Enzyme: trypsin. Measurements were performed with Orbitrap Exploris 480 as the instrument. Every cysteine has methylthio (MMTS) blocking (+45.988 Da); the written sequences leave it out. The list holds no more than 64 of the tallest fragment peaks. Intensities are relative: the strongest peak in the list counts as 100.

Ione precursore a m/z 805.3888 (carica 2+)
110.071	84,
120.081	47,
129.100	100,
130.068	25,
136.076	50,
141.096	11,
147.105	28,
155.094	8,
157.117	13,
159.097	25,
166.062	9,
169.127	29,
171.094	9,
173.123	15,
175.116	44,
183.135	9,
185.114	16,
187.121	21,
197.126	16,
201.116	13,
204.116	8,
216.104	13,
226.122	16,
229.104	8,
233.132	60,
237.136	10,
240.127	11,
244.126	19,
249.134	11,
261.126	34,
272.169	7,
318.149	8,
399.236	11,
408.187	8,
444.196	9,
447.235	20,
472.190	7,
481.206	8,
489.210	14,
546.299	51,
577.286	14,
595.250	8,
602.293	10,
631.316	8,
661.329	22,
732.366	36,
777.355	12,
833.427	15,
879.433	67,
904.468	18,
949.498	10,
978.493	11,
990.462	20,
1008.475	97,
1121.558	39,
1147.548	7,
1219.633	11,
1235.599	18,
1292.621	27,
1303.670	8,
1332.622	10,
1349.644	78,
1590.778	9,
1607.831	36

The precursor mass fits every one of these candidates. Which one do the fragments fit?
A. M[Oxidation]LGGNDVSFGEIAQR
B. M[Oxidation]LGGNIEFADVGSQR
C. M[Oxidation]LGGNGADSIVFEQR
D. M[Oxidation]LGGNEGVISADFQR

B, peptide M[Oxidation]LGGNIEFADVGSQR. Ion matches (b and y): 8 for A, 15 for B, 8 for C and 8 for D.

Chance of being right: 0.99
Assigned peaks: 120.081 -> immonium F, 175.116 -> y1, 233.132 -> a2, 261.126 -> b2, 318.149 -> b3, 447.235 -> y4, 472.190 -> b5-NH3, 489.210 -> b5, 546.299 -> y5, 602.293 -> b6, 661.329 -> y6, 732.366 -> y7, 879.433 -> y8, 990.462 -> y9-H2O, 1008.475 -> y9, 1121.558 -> y10, 1235.599 -> y11, 1292.621 -> y12, 1332.622 -> y13-NH3, 1349.644 -> y13